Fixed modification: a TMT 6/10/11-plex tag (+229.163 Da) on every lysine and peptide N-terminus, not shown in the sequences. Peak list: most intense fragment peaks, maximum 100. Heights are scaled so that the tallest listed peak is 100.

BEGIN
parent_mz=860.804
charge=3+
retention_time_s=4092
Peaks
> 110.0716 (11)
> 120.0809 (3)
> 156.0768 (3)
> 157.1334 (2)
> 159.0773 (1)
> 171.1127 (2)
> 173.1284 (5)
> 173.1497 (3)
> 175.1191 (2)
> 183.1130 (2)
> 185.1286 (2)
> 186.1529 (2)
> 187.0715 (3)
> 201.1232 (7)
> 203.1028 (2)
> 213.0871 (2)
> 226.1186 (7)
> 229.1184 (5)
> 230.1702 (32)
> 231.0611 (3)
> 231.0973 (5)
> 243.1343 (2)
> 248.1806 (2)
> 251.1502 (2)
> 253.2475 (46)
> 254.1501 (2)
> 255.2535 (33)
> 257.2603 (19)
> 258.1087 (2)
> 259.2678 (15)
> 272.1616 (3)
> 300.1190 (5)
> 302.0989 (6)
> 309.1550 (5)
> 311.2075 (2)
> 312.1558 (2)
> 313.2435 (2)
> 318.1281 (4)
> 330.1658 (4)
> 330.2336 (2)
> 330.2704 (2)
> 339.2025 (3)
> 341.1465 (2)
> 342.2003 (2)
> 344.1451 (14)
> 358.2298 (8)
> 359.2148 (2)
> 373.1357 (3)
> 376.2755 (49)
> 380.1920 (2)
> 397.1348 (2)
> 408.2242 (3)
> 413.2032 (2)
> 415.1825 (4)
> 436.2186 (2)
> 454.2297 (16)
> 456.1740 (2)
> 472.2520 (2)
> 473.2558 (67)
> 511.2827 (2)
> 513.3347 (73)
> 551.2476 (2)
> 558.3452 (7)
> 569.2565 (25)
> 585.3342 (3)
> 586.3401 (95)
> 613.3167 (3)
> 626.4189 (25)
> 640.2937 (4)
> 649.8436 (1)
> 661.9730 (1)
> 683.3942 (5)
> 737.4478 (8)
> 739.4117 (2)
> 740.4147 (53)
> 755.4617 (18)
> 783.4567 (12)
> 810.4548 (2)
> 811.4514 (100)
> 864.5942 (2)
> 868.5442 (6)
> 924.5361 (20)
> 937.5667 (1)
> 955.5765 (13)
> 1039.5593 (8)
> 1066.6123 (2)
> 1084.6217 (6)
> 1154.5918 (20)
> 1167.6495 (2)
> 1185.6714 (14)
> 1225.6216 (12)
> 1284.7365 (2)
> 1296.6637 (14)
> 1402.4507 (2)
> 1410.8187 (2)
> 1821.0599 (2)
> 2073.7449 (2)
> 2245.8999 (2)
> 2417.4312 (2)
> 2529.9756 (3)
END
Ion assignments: 811.4514 [b6] | 586.3401 [b3] | 513.3347 [y2] | 473.2558 [b2] | 740.4147 [b5] | 376.2755 [y1] | 230.1702 [intact tag] | 569.2565 [int(PGALDD)] | 626.4189 [y3] | 1154.5918 [b9] | 924.5361 [b7] | 755.4617 [y4] | 454.2297 [int(PGALD)] | 1185.6714 [y8] | 1296.6637 [b11] | 344.1451 [int(LDD)] | 955.5765 [y6] | 783.4567 [a6] | 1225.6216 [b10] | 110.0716 [imm. H] | 358.2298 [b1] | 1039.5593 [b8] | 737.4478 [y4-18] | 226.1186 [int(PGA)] | 558.3452 [a3] | 201.1232 [int(VT)] | 868.5442 [y5] | 1084.6217 [y7] | 302.0989 [int(DDA)] | 173.1284 [int(VT-28)] | 229.1184 [int(DL)] | 231.0973 [int(TE)] | 300.1190 [int(TES-18)] | 683.3942 [b4] | 415.1825 [int(ALDD)] | 318.1281 [int(TES)] | 330.1658 [int(VTE)] | 272.1616 [int(AVT)] | 339.2025 [int(LPGA)] | 231.0611 [int(DD)] | 373.1357 [int(DDAA)] | 187.0715 [int(DA)] | 203.1028 [int(TE-28)] | 251.1502 [int(LH)] | 1066.6123 [y7-18] | 312.1558 [int(VTE-18)] | 213.0871 [int(TE-18)] | 330.2336 [a1] | 1284.7365 [y9] | 1167.6495 [y8-18] | 254.1501 [int(AVT-18)] | 157.1334 [int(AL-28)] | 380.1920 [int(ELH)] | 243.1343 [int(LE)] | 258.1087 [int(DAA)] | 183.1130 [int(VT-18)] | 171.1127 [int(AV)] | 185.1286 [int(AL)] | 159.0773 [int(DA-28)] | 937.5667 [y6-18]
Top candidate: QDLPGALDDAAVTESLELHK
Conf.: 0.99
Chemical formula: C107[13C]8H188N26[15N]2O38 | Share of listed intensity explained: 82% | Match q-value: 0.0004 | Measured neutral mass: 2579.390 Da

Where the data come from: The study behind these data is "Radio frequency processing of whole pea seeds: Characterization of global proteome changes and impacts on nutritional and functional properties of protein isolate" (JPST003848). Sampled organism(s): Lathyrus oleraceus subsp. oleraceus. Experimental condition: material: seed protein isolate. enzyme=trypsin. Mass spectrometer used: Q Exactive.